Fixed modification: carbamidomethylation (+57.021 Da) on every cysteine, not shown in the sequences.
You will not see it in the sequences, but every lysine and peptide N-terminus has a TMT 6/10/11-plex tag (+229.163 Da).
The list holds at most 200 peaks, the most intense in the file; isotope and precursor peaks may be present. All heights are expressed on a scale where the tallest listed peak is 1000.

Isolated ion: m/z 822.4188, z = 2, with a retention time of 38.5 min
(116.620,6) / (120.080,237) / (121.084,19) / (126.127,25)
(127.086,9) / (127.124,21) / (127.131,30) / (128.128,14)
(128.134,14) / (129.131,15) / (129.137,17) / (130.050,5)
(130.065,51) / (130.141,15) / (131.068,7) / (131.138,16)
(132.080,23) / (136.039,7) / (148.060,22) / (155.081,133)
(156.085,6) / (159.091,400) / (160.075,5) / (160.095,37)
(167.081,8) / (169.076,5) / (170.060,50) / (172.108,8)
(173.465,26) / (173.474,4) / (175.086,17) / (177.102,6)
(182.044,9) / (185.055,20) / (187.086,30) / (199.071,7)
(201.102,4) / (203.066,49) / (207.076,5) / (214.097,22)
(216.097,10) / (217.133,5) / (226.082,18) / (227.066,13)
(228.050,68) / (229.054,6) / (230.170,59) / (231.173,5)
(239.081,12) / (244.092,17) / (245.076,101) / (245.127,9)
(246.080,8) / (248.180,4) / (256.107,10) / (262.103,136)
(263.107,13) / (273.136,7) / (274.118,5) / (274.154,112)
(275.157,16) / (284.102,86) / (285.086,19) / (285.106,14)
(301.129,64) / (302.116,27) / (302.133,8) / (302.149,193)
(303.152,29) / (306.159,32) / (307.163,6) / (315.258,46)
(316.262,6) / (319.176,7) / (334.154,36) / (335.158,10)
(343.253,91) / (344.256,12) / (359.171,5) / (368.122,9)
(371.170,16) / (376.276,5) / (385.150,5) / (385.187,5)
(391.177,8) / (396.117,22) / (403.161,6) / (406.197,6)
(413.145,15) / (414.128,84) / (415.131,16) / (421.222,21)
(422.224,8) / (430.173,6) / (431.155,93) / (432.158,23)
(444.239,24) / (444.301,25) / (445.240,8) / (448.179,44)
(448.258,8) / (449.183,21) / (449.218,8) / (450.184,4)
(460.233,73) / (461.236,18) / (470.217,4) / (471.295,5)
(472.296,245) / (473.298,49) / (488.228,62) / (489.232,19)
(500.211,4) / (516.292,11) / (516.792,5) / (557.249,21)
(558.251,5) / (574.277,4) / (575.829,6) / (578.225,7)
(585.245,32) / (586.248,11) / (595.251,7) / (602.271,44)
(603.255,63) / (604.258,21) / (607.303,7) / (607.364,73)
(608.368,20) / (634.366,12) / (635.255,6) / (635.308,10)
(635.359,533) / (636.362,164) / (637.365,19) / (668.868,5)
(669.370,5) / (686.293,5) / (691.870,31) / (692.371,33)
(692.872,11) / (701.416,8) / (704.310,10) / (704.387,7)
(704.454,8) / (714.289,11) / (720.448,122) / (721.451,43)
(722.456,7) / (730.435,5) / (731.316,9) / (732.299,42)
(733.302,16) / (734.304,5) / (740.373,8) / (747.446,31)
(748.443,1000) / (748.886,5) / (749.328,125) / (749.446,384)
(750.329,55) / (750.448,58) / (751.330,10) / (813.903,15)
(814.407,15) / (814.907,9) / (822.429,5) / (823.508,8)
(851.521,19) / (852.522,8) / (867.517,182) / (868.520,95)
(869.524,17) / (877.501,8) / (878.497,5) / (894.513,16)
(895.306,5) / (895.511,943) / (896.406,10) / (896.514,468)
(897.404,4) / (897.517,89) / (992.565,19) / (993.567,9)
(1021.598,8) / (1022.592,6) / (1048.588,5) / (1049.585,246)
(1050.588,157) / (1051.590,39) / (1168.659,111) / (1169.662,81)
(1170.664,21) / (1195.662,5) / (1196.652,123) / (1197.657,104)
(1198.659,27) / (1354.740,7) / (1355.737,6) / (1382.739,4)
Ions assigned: y1 at 148.060 | y2 at 262.103 | y3 at 448.179 | y4 at 595.251 | y6 at 749.328 | b1 at 343.253 | b2 at 472.296 | b3 at 635.359 | b4 at 748.443 | b5 at 895.511 | b6 at 992.565 | b7 at 1049.585 | b8 at 1196.652 | b9 at 1382.739 | y1-H2O at 130.050 | y2-H2O at 244.092 | y2-NH3 at 245.076 | y3-H2O at 430.173 | y3-NH3 at 431.155 | y4-NH3 at 578.225 | y6-H2O at 731.316 | y6-NH3 at 732.299 | b4-H2O at 730.435 | b5-H2O at 877.501 | a1 at 315.258 | a2 at 444.301 | a3 at 607.364 | a4 at 720.448 | a5 at 867.517 | a8 at 1168.659 | a9 at 1354.740 | prec-NH3^2 at 813.903 | internal PG-CO at 127.086 | internal PG at 155.081 | internal FP-CO at 217.133 | internal FP at 245.127 | internal WN-CO at 273.136 | internal WN at 301.129 | internal FPG at 302.149 | internal FW-CO at 306.159 | internal FW at 334.154 | internal GFW at 391.177 | internal EYL at 406.197 | internal FPGF at 449.218 | internal PGFW at 488.228 | internal PGFWN at 602.271 | imm(F) at 120.080 | imm(W) at 159.091 | intact tag at 230.170 | reporter ion at 126.127 | reporter ion at 127.124 | reporter ion at 127.131 | reporter ion at 128.128 | reporter ion at 128.134 | reporter ion at 129.131 | reporter ion at 129.137 | reporter ion at 130.141 | reporter ion at 131.138 | imm(F) iso1 at 121.084 | internal PG iso1 at 156.085 | imm(W) iso1 at 160.095 | intact tag iso1 at 231.173 | y2-NH3 iso1 at 246.080 | y2 iso1 at 263.107 | internal WN iso1 at 302.133 | internal FPG iso1 at 303.152 | internal FW-CO iso1 at 307.163 | a1 iso1 at 316.262 | internal FW iso1 at 335.158 | b1 iso1 at 344.256 | y3-NH3 iso1 at 432.158 | y3 iso1 at 449.183 | y3 iso2 at 450.184 | b2 iso1 at 473.298 | internal PGFW iso1 at 489.232 | a3 iso1 at 608.368 | b3 iso1 at 636.362 | b3 iso2 at 637.365 | a4 iso1 at 721.451 | a4 iso2 at 722.456 | y6-NH3 iso1 at 733.302 | y6-NH3 iso2 at 734.304 | b4 iso1 at 749.446 | y6 iso1 at 750.329 | b4 iso2 at 750.448 | y6 iso2 at 751.330 | prec-NH3^2 iso1 at 814.407 | prec-NH3^2 iso2 at 814.907 | a5 iso1 at 868.520 | a5 iso2 at 869.524 | b5-H2O iso1 at 878.497 | b5 iso1 at 896.514 | b5 iso2 at 897.517 | b6 iso1 at 993.567 | b7 iso1 at 1050.588 | b7 iso2 at 1051.590 | a8 iso1 at 1169.662 | a8 iso2 at 1170.664 | b8 iso1 at 1197.657 | b8 iso2 at 1198.659 | a9 iso1 at 1355.737
Rank 1: IEYLFPGFWNE [99%]
PTMs: only the fixed ones; Molecular formula: C79[13C]4H111N14[15N]O20; Error: -0.2 ppm; Backbone bonds with an ion: 10 of 10; Protein match: S-methyl-5'-thioadenosine phosphorylase (CTHT_0044080, G0S904); Residues: 298-308; Species: Chaetomium thermophilum; Observed mass: 1642.823 Da; Stretches of unproven order: none

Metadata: The sample originates from Thermochaetoides thermophila. Sample conditions: strain: CGMCC 3.17990; material: mycelium; medium: CCM medium; time: 3 days growth; temperature: 30, 50 and 55 °C mixed in one TMT set; fraction: 12. Proteins were proteolysed with trypsin. Instrument: Q Exactive Plus, HCD.